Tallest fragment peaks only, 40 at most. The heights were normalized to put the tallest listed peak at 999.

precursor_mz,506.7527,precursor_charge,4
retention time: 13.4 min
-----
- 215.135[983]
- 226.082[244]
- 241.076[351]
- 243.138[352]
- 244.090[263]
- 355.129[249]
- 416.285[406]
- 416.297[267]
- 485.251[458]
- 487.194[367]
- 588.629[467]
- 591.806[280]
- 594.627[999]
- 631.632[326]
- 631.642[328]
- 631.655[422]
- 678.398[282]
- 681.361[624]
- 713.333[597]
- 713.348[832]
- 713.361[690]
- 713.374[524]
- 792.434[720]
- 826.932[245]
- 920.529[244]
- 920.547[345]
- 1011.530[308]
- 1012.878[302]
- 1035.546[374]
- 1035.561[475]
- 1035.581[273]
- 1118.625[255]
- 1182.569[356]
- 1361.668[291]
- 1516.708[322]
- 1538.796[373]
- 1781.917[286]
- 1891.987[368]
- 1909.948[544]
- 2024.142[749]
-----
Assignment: IEENIGWM[+15.9949]DKNFDKIR
Match confidence: confident, 99%
Formula: C89H138N24O28S
Calculated mass: 2022.9833 Da
Error: -0.8 ppm
Share of listed intensity explained: 34%
Protein: Endoplasmic reticulum aminopeptidase 1 (ERAP1, Q9NZ08)
Position in protein: 915-930
Species: Homo sapiens
Measured neutral mass: 2022.982 Da
What each peak is:
m/z 416.297: y3
m/z 678.398: y5
m/z 792.434: y6
m/z 920.529: y7
m/z 1035.561: y8
m/z 591.806: y9^2+
m/z 713.348: y11^2+
m/z 1538.796: y12
m/z 594.627: y14^3+
m/z 243.138: b2
m/z 215.135: a2

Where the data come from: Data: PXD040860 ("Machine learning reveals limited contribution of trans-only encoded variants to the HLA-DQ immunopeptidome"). Source species: Homo sapiens. Sample details: run type: fraction series; strain: IHW09004; material: HLA-homozygous B lymphoblastoid cells; medium: RPMI with 15% fetal bovine serum and sodium pyruvate; extract: HLA-DQ-bound peptides (SPVL3 antibody affinity eluate); fraction: RP-HPLC fraction 22. The peptides were analyzed without enzymatic digestion. Analysis was carried out on TripleTOF 5600.